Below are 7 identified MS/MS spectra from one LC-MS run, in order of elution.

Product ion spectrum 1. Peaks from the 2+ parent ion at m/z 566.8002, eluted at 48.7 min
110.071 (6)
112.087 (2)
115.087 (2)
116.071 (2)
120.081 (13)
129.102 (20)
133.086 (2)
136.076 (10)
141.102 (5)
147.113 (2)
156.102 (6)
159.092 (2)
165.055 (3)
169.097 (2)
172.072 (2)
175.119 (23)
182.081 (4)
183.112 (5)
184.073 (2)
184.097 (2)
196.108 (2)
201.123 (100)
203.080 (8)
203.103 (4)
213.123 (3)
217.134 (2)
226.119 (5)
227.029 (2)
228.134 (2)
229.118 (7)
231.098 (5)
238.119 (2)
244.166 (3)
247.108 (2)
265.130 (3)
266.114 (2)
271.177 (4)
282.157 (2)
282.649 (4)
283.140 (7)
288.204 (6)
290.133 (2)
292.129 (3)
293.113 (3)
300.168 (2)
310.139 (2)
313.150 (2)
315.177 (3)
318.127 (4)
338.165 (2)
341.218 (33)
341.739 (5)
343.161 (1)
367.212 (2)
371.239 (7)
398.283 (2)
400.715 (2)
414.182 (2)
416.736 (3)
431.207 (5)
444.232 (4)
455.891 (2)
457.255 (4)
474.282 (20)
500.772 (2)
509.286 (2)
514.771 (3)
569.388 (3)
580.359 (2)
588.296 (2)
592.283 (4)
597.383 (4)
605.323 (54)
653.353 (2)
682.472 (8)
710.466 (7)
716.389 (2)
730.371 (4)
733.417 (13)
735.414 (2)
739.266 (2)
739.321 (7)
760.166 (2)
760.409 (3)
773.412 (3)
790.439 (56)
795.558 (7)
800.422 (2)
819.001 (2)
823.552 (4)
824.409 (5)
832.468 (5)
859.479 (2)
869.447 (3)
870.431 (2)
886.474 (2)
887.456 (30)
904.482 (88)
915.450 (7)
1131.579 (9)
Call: DINGKMWLR 0.99
Modifications: none
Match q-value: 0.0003
Measured neutral mass: 1131.586 Da
What each peak is: {"201.123": "a2", "904.482": "y7", "790.439": "y6", "605.323": "y4", "887.456": "y7-NH3", "175.119": "y1", "474.282": "y3", "733.417": "y5", "229.118": "b2", "288.204": "y2", "431.207": "internal MWL", "318.127": "internal MW", "457.255": "y3-NH3", "444.232": "y7-NH3^2+", "271.177": "y2-NH3", "773.412": "y6-NH3", "367.212": "y5^2+", "300.168": "internal WL", "159.092": "Imm-W", "588.296": "y4-NH3", "500.772": "y8-NH3^2+", "228.134": "internal IN", "172.072": "internal NG", "716.389": "y5-NH3", "509.286": "y8^2+", "290.133": "internal MW-CO", "112.087": "Imm-R-NH3", "343.161": "b3"}

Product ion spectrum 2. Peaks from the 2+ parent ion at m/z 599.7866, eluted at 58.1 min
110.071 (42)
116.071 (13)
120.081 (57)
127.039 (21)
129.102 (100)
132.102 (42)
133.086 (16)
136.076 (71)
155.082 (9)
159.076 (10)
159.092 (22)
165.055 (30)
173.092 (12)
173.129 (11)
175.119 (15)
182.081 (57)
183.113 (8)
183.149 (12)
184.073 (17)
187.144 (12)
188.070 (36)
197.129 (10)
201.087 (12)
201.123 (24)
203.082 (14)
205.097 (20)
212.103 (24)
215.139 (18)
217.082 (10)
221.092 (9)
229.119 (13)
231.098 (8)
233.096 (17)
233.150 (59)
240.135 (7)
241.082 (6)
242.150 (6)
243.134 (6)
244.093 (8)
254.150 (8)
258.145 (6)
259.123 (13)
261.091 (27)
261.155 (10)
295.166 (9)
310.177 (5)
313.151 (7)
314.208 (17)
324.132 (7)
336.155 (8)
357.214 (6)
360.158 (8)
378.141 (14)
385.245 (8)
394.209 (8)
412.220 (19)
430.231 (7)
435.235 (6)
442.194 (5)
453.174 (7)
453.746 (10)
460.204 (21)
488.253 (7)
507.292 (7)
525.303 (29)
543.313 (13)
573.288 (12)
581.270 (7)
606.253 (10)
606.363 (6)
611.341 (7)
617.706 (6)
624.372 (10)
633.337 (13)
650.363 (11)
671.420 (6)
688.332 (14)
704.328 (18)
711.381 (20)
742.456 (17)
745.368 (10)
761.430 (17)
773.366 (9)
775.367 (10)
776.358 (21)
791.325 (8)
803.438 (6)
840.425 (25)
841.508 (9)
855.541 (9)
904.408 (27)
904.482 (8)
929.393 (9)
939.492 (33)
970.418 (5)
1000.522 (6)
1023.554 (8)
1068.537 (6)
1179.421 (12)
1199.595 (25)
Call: SEKDIMAEIY 0.90
Modifications: none
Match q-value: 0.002
Measured neutral mass: 1197.559 Da
What each peak is: {"136.076": "Imm-Y", "182.081": "y1", "904.408": "b8", "460.204": "b4", "704.328": "b6", "573.288": "b5", "775.367": "b7", "217.082": "b2", "295.166": "y2", "442.194": "b4-H2O"}

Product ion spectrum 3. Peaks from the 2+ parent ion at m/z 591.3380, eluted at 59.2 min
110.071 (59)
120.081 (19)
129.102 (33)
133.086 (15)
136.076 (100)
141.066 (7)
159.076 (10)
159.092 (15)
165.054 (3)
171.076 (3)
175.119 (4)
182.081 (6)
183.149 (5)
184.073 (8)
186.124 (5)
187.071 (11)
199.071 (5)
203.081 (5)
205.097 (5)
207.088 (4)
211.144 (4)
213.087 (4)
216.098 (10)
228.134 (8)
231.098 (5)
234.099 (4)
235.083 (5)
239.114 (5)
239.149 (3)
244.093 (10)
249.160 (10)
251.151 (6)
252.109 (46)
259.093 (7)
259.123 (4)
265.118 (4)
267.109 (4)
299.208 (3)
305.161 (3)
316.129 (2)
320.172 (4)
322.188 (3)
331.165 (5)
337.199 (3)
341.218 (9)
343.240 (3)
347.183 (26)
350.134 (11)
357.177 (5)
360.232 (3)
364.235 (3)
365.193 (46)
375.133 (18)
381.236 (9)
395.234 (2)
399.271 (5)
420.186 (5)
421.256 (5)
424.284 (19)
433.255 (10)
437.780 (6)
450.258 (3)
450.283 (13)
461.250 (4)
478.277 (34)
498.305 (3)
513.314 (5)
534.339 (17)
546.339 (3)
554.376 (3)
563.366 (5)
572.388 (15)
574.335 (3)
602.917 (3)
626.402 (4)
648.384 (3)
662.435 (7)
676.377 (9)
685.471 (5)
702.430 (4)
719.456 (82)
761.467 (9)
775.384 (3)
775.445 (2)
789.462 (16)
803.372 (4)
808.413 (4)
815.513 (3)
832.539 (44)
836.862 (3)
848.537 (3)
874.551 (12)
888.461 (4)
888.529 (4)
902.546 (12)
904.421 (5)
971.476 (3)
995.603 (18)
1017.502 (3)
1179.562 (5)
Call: GEYLGKLVRF 0.99
Modifications: none
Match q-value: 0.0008
Measured neutral mass: 1180.661 Da
What each peak is: {"136.076": "Imm-Y", "719.456": "y6", "832.539": "y7", "120.081": "Imm-F", "995.603": "y8", "534.339": "y4", "187.071": "b2", "350.134": "b3", "159.076": "a2", "662.435": "y5", "421.256": "y3", "702.430": "y6-NH3", "360.232": "y6^2+", "498.305": "y8^2+", "815.513": "y7-NH3", "299.208": "internal LGK", "322.188": "y2", "305.161": "y2-NH3"}

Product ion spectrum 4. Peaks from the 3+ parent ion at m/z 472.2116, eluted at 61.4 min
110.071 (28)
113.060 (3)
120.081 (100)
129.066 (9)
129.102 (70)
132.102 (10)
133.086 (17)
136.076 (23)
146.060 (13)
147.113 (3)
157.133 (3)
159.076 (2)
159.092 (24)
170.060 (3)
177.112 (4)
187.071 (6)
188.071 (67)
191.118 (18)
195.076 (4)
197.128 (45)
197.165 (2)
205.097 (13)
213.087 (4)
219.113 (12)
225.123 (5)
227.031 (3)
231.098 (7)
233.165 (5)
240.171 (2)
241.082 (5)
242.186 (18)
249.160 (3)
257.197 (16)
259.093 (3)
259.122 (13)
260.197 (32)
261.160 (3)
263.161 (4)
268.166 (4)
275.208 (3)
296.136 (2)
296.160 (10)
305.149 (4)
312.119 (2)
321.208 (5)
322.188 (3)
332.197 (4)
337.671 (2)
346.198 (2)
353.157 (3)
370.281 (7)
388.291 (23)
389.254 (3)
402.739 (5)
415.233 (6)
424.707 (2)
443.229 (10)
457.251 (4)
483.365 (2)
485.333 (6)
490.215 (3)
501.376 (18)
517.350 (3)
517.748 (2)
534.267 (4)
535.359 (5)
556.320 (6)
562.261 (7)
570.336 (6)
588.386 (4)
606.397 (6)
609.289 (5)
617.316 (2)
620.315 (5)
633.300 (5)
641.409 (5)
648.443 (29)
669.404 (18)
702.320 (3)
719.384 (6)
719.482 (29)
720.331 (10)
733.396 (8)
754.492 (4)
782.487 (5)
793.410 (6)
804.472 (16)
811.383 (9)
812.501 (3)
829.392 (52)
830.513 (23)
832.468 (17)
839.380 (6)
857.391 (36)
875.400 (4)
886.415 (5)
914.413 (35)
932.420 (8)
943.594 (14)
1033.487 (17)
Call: EEALHASHGFMW 0.90
Modifications: none
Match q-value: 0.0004
Measured neutral mass: 1413.613 Da
What each peak is: {"120.081": "Imm-F", "857.391": "b8-H2O", "914.413": "b9-H2O", "110.071": "Imm-H", "159.092": "Imm-W", "205.097": "y1", "720.331": "b7-H2O", "932.420": "b9", "562.261": "b5-H2O", "231.098": "a2", "633.300": "b6-H2O", "241.082": "b2-H2O", "875.400": "b8", "353.157": "internal ASHG", "259.093": "b2", "322.188": "internal ALH", "312.119": "b3-H2O", "296.136": "internal HAS"}

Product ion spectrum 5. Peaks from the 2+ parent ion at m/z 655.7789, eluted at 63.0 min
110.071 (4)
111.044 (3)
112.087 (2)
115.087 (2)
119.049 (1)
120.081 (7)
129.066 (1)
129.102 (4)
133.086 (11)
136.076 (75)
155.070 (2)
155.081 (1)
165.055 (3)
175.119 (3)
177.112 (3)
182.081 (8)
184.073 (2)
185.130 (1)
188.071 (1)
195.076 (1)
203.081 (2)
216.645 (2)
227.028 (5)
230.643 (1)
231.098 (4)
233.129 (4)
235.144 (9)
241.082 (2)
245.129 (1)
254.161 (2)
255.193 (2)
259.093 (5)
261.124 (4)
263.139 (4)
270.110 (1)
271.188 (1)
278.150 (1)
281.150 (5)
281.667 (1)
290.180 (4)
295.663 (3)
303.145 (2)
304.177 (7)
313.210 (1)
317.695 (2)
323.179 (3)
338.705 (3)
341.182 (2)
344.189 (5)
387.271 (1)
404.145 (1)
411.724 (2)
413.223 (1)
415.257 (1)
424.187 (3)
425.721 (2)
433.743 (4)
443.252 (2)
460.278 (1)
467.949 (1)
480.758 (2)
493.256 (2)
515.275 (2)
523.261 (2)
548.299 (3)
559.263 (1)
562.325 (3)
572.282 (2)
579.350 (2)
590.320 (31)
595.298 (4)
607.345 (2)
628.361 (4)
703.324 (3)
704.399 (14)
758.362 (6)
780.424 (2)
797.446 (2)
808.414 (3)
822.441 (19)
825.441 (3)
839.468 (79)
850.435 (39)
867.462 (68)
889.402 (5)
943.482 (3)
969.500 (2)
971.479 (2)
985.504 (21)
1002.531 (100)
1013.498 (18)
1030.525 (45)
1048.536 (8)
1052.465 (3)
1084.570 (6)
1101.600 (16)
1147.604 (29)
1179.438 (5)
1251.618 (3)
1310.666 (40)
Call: EEYMYAYRW 0.90
Modifications: none
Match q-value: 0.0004
Measured neutral mass: 1309.543 Da
What each peak is: {"136.076": "Imm-Y", "758.362": "y5", "889.402": "y6", "259.093": "b2", "595.298": "y4", "231.098": "a2", "1052.465": "y7", "112.087": "Imm-R-NH3", "241.082": "b2-H2O", "404.145": "b3-H2O"}

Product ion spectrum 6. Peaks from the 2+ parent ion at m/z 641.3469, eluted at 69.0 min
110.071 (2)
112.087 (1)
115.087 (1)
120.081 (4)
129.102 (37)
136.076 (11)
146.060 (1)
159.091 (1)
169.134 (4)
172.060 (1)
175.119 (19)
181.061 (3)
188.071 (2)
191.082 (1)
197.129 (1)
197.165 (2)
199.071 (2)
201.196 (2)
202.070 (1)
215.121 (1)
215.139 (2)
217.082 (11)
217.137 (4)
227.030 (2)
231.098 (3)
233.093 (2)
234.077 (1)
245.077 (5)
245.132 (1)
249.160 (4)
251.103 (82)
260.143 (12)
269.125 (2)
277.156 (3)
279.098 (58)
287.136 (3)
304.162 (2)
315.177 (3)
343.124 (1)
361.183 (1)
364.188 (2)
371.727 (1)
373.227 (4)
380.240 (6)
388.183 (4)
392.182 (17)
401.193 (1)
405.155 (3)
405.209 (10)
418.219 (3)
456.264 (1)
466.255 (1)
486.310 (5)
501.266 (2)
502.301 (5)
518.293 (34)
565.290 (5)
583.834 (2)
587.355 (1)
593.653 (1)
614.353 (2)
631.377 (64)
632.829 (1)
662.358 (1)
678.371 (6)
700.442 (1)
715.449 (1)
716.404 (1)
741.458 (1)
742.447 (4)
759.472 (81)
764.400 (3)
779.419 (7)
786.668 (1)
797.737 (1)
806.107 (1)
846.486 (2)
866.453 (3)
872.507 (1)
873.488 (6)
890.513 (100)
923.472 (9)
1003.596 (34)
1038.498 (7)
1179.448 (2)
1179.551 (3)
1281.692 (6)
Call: DYLMKILTER 0.99
Modifications: none
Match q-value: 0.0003
Measured neutral mass: 1280.679 Da
What each peak is: {"890.513": "y7", "251.103": "a2", "759.472": "y6", "631.377": "y5", "279.098": "b2", "518.293": "y4", "1003.596": "y8", "175.119": "y1", "392.182": "b3", "260.143": "internal MK", "136.076": "Imm-Y", "405.209": "y3", "380.240": "y6^2+", "873.488": "y7-NH3", "1281.692": "precursor", "502.301": "y8^2+", "486.310": "internal LMKI", "217.137": "internal LM-CO", "249.160": "internal YL-CO", "388.183": "y3-NH3", "373.227": "internal LMK", "742.447": "y6-NH3", "277.156": "internal YL", "231.098": "internal TE", "287.136": "y2-NH3", "764.400": "b6", "304.162": "y2", "583.834": "y9^2+", "501.266": "y4-NH3", "215.139": "internal LT", "614.353": "y5-NH3", "364.188": "a3", "197.129": "internal LT-H2O", "112.087": "Imm-R-NH3", "371.727": "y6-NH3^2+", "632.829": "precursor-NH3^2+", "872.507": "y7-H2O", "741.458": "y6-H2O", "245.132": "internal LM"}
Likely co-fragmented peptide: DEDGSTLFRGW/2 at m/z 641.79, with b2 245.077, y3 418.219, y4 565.290, y5 678.371, y6 779.419, y7 866.453, y8 923.472, y9 1038.498

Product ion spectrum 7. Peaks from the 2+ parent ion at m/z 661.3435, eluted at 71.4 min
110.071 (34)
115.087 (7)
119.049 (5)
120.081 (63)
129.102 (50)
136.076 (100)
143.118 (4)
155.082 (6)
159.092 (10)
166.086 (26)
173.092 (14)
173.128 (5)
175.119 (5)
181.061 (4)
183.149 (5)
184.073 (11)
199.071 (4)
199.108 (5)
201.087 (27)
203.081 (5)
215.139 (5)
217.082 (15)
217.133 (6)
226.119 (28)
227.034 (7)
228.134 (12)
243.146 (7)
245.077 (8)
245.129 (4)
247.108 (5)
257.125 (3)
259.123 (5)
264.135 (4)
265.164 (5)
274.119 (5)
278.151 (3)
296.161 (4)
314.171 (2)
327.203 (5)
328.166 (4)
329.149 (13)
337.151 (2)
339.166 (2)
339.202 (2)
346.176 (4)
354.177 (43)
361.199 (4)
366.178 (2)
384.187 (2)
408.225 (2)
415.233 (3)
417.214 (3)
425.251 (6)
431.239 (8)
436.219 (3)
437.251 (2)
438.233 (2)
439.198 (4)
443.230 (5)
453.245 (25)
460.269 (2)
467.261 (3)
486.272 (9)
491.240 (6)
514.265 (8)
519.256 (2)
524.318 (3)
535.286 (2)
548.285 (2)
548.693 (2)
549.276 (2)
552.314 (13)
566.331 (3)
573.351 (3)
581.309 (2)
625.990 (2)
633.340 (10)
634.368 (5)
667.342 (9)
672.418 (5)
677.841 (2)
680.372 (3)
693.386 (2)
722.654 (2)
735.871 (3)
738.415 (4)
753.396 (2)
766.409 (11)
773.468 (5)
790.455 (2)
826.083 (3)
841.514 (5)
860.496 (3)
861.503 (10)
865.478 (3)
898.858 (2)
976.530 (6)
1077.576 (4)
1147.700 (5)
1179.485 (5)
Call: AELPQQVVQYF 0.99
Modifications: none
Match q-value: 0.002
Measured neutral mass: 1320.672 Da
What each peak is: {"136.076": "Imm-Y", "120.081": "Imm-F", "354.177": "internal PQQ", "201.087": "b2", "166.086": "y1", "453.245": "internal PQQV", "173.092": "a2", "329.149": "y2", "552.314": "internal PQQVV", "766.409": "b7", "667.342": "b6", "327.203": "internal QVV", "738.415": "a7", "296.161": "b3-H2O", "439.198": "y3-H2O", "467.261": "internal LPQQ", "865.478": "b8", "680.372": "internal PQQVVQ", "339.202": "internal LPQ", "314.171": "b3"}

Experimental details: The material is from Homo sapiens. Recorded for this sample: material: lung tumor tissue; clinical group: non-small cell lung carcinoma; extract: MHC class I immunoprecipitation (W6/32), eluted peptides. Enzyme field: none; sample not digested. Acquisition instrument: orbitrap.